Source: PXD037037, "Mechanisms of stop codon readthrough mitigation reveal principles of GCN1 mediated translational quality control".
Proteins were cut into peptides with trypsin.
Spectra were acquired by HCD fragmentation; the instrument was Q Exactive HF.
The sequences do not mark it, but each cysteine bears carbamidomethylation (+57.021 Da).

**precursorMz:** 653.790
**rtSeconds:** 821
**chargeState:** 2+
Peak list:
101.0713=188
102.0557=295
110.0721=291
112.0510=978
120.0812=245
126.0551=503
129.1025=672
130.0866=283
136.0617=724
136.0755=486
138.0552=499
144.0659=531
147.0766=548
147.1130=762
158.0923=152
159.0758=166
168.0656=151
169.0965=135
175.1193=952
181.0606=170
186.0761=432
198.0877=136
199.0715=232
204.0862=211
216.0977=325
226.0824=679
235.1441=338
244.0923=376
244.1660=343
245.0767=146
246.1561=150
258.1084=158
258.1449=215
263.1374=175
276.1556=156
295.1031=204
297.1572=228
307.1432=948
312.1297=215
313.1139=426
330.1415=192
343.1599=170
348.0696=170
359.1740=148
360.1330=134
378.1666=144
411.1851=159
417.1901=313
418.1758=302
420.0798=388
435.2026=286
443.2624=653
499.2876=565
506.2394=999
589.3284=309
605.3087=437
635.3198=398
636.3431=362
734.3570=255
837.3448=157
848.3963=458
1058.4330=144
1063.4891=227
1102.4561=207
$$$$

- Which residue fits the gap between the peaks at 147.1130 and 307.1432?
  That is a gap of 160.0302, so it matches cysteine (C) with carbamidomethylation (residue mass 160.0306).

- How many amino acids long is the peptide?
  11 residues in total.

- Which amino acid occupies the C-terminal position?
  Lysine (K).

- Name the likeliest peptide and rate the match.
  ENSQNEVAQCK, 0.99

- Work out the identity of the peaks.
  Q immonium = 101.0713, a1 = 102.0557, y1-H2O = 129.1025, y1-NH3 = 130.0866, y1 = 147.1130, a2 = 216.0977, b2-H2O = 226.0824, b2 = 244.0923, y2 = 307.1432, int(NSQ-H2O) = 312.1297, b3-H2O = 313.1139, int(NSQ) = 330.1415, int(NEV) = 343.1599, int(AQC) = 360.1330, y3-H2O = 417.1901, y3-NH3 = 418.1758, y3 = 435.2026, y4 = 506.2394, y5 = 605.3087, y6 = 734.3570, y7 = 848.3963, y9 = 1063.4891

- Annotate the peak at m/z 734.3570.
  The ion y6 accounts for m/z 734.3570: the last 6 residues (EVAQCK), charge 1+.

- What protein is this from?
  UPF0375 protein C08F11.12 (C08F11.12, Q9U3R0, Caenorhabditis elegans), residues 78 to 88; the same sequence is also encoded elsewhere (other genes: 1).

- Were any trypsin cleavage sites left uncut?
  Missed cleavages: none.